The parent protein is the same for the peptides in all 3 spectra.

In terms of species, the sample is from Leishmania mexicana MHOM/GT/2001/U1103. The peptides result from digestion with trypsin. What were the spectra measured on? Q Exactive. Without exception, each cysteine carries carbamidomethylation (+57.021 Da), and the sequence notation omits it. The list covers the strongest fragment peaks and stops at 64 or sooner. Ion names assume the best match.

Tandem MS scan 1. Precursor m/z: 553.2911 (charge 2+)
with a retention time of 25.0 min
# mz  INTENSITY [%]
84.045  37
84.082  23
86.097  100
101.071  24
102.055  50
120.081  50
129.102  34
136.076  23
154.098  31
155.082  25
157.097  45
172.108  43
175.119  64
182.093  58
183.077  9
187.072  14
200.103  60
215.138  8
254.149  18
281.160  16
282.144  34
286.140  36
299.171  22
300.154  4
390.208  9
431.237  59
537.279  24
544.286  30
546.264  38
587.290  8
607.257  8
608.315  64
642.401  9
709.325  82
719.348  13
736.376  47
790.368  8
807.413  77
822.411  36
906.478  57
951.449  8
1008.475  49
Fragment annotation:
175.12 y1 +R
390.21 y3 +TN
537.28 y4 +F
608.32 y5 +A
736.38 y6 +Q
807.41 y7 +A
906.48 y8 +V
200.10 b2 +QA
299.17 b3 +V
719.35 y6-NH3
182.09 b2-H2O
183.08 b2-NH3
281.16 b3-H2O
282.14 b3-NH3
101.07 a1
172.11 a2
544.29 precursor-H2O²⁺
84.05 imm. Q-NH3
120.08 imm. F
Best hit: QAVAQAFTNR
Confidence: 99%

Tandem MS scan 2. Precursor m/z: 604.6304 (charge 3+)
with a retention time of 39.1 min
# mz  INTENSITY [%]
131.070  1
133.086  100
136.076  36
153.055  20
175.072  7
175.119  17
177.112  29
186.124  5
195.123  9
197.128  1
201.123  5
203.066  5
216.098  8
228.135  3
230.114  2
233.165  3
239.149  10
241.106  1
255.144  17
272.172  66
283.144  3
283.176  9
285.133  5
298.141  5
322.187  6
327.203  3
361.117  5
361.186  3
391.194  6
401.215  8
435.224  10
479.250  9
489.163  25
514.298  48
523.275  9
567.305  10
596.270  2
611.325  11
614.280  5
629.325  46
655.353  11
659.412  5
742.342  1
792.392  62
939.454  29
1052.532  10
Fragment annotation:
175.12 y1 +R
272.17 y2 +P
401.22 y3 +E
514.30 y4 +L
629.33 y5 +D
792.39 y6 +Y
939.45 y7 +F
1052.53 y8 +L
203.07 b2 +DS
255.14 y2-NH3
298.14 b3-H2O
614.28 b6-H2O
742.34 b7-H2O
175.07 a2
201.12 int(SL)
216.10 int(NT)
228.14 int(LN)
230.11 int(TQ)
136.08 imm. Y
Best hit: DSLNTTQLFYDLEPR
Confidence: 99%

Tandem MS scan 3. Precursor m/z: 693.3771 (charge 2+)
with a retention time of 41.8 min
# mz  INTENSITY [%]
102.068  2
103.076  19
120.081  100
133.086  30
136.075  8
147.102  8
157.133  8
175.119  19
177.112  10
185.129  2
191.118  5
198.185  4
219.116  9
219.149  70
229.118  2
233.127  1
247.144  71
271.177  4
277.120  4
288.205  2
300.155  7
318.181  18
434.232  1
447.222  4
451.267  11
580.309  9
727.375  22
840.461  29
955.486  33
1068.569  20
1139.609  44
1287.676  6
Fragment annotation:
175.12 y1 +R
288.21 y2 +I
451.27 y3 +Y
580.31 y4 +E
727.38 y5 +F
840.46 y6 +L
955.49 y7 +D
1068.57 y8 +L
1139.61 y9 +A
247.14 b2 +VF
318.18 b3 +A
271.18 y2-NH3
219.15 a2
157.13 int(AL-CO)
185.13 int(AL)
229.12 int(LD)
277.12 int(FE)
300.16 int(ALD)
447.22 int(FALD)
120.08 imm. F
136.08 imm. Y
Best hit: VFALDLFEYIR
Confidence: 99%

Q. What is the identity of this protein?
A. Thimet oligopeptidase (LMXM_26_1570, E9AYD6).

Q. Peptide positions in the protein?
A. QAVAQAFTNR (239-248), DSLNTTQLFYDLEPR (576-590), VFALDLFEYIR (625-635).

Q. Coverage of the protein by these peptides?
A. The sequence coverage is 36 of 685 residues, equal to 5%.